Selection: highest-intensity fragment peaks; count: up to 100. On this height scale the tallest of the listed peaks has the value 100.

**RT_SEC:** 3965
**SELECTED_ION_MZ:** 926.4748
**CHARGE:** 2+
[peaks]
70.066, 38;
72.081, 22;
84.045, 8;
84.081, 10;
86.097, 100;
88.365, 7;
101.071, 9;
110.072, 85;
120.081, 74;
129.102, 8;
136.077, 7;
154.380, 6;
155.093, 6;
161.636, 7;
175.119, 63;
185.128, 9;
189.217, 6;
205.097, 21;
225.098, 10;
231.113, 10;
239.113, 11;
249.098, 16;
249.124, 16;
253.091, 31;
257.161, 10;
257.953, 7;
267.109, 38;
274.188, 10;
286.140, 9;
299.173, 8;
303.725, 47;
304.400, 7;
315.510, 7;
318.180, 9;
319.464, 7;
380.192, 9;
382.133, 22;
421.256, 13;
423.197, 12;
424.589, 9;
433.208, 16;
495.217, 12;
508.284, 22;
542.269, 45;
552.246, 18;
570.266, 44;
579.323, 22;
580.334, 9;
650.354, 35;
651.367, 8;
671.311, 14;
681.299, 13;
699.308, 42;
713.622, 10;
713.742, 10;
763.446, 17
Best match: FGLDHEINYIAASFVR (prob. 99%)
Modifications: none
Precursor error: +1.9 ppm
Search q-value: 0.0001
Source protein: Pyruvate kinase (FTRO_0020520, A0A3F3GXP2)
Organism: Fructobacillus tropaeoli
Precursor neutral mass: 1850.935 Da
Marked peaks:
| m/z | ion |
|---|---|
| 72.081 | imm V |
| 84.045 | imm E-H2O |
| 86.097 | imm L/I |
| 110.072 | imm H |
| 120.081 | imm F |
| 136.077 | imm Y |
| 175.119 | y1 |
| 185.128 | IA internal |
| 205.097 | b2 |
| 225.098 | DH-CO internal |
| 239.113 | HE-CO internal |
| 249.098 | HE-H2O internal |
| 253.091 | DH internal |
| 257.161 | y2-NH3 |
| 267.109 | HE internal |
| 274.188 | y2 |
| 286.140 | GLD internal |
| 318.180 | b3 |
| 380.192 | HEI internal |
| 382.133 | DHE internal |
| 421.256 | y3 |
| 423.197 | GLDH internal |
| 433.208 | b4 |
| 495.217 | LDHE internal |
| 508.284 | y4 |
| 542.269 | a5 |
| 570.266 | b5 |
| 579.323 | y5 |
| 650.354 | y6 |
| 671.311 | a6 |
| 681.299 | b6-H2O |
| 699.308 | b6 |
| 763.446 | y7 |

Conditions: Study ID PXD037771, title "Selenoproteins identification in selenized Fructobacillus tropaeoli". Sampled organism(s): Fructobacillus tropaeoli. The sample: strain: CRL 2034; material: cell-free extract; medium: MRSf; time: 24 h growth; extract: size-exclusion chromatography selenium peak fraction, trypsin digest. Digestion was done with trypsin. The mass spectrometer used was Q Exactive HF, with HCD as the fragmentation method.